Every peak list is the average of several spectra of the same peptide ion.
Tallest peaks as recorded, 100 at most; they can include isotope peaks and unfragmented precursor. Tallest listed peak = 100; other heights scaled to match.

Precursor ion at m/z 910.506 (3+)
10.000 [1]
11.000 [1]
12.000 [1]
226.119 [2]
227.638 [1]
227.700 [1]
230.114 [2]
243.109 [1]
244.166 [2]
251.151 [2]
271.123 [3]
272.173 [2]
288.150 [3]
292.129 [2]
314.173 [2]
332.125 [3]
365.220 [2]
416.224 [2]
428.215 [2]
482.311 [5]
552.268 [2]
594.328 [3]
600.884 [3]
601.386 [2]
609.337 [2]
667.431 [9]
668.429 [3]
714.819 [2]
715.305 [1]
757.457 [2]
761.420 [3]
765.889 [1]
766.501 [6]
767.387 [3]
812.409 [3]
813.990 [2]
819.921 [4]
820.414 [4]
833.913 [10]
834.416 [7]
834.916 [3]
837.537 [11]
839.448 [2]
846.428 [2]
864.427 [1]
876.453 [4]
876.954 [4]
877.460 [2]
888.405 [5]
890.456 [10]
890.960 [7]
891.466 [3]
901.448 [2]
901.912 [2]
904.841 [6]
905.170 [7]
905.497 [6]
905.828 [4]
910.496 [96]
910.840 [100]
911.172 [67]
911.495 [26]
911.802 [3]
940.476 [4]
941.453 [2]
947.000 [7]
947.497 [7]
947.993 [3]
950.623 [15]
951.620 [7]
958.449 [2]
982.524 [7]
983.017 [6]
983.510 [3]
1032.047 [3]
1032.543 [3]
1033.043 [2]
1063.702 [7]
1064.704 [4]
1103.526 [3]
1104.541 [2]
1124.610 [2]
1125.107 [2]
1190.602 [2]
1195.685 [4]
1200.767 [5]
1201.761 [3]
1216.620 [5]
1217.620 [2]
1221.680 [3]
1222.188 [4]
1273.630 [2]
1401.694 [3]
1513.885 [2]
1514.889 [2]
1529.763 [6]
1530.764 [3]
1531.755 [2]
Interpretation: MRPENLAQYIGQQHLLAVGKPLPR (0.99)
Modified residues: none
Calculated monoisotopic mass: 2728.4959 Da
Backbone bonds with an ion: 15 of 23
Fragment annotation:
251.151  int. HL
271.123  b_2-NH3
272.173  y_2
288.150  b_2
292.129  int. QY
428.215  int. ENLA
482.311  y_4
552.268  b_9(2+)
600.884  y_11(2+)
601.386  y_11(2+) isotope
667.431  y_6
668.429  y_6 isotope
757.457  y_14(2+)
766.501  y_7
812.409  b_7
813.990  y_15(2+)
833.913  b_14(2+)
834.416  b_14(2+) isotope
834.916  b_14(2+) 2nd isotope
837.537  y_8
890.456  b_15(2+)
890.960  b_15(2+) isotope
891.466  b_15(2+) 2nd isotope
904.841  p-NH3(3+)
905.170  p-NH3(3+) isotope
905.497  p-NH3(3+) 2nd isotope
905.828  p-NH3(3+) 3rd isotope
940.476  b_8
947.000  b_16(2+)
947.497  b_16(2+) isotope
947.993  b_16(2+) 2nd isotope
950.623  y_9
951.620  y_9 isotope
982.524  b_17(2+)
983.017  b_17(2+) isotope
983.510  b_17(2+) 2nd isotope
1032.047  b_18(2+)
1032.543  b_18(2+) isotope
1033.043  b_18(2+) 2nd isotope
1063.702  y_10
1064.704  y_10 isotope
1103.526  b_9
1104.541  b_9 isotope
1124.610  b_20(2+)
1125.107  b_20(2+) isotope
1200.767  y_11
1201.761  y_11 isotope
1216.620  b_10
1217.620  b_10 isotope
1221.680  y_22(2+)
1222.188  y_22(2+) isotope
1273.630  b_11
1401.694  b_12
1513.885  y_14
1514.889  y_14 isotope
1529.763  b_13
1530.764  b_13 isotope
1531.755  b_13 2nd isotope

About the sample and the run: Sampled organism(s): Escherichia coli. The technique used to fragment the peptides was HCD.